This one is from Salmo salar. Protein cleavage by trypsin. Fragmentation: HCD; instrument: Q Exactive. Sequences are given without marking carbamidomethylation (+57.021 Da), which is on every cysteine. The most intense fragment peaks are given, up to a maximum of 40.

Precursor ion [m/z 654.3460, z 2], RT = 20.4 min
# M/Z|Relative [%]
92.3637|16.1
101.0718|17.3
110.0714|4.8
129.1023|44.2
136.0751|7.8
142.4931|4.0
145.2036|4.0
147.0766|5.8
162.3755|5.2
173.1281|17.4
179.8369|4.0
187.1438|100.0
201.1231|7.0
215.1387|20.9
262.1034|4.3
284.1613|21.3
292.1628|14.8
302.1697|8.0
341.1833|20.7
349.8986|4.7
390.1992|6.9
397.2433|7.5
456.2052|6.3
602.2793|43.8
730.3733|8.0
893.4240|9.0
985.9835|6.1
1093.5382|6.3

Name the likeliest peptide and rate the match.
TLSIYKPDKDQ (confidence 99%)

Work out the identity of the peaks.
101.0718 is immonium Q | 136.0751 is immonium Y | 147.0766 is y1 | 173.1281 is int(LS-CO) | 187.1438 is a2 | 201.1231 is int(LS) | 215.1387 is b2 | 262.1034 is y2 | 284.1613 is b3-H2O | 302.1697 is b3 | 341.1833 is int(KPD) | 390.1992 is y3 | 397.2433 is b4-H2O | 456.2052 is int(PDKD) | 602.2793 is y5 | 730.3733 is y6 | 1093.5382 is y9

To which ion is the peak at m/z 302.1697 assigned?
Ion: b3. m/z: 302.1697. Corresponds to the first 3 residues (TLS), charge 1+.

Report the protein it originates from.
Asparagine synthetase [glutamine-hydrolyzing] (LOC106570297, A0A1S3M3Z0), residues 552 to 562 (not unique: other genes encoding it, 1).

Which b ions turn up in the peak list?
b2 and b3.

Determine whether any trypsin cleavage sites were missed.
Number missed: 1, directly after K9.